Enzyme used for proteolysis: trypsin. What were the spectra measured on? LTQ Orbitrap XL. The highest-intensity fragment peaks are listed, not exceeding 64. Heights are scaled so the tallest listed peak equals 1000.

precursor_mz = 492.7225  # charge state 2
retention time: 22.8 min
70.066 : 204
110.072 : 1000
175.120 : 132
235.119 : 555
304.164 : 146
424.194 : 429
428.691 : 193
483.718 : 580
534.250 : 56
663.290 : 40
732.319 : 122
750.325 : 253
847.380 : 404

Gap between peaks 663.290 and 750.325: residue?
The residue mass of serine (S) is 87.032, which matches the gap of 87.035.

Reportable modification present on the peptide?
None to report.

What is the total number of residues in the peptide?
Its length is 8 residues.

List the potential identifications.
HPSETEER [high, 99%]

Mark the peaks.
m/z 70.066: P immonium
m/z 110.072: H immonium
m/z 175.120: y1
m/z 235.119: b2
m/z 304.164: y2
m/z 424.194: y7²⁺
m/z 483.718: precursor-H2O²⁺
m/z 534.250: y4
m/z 663.290: y5
m/z 732.319: y6-H2O
m/z 750.325: y6
m/z 847.380: y7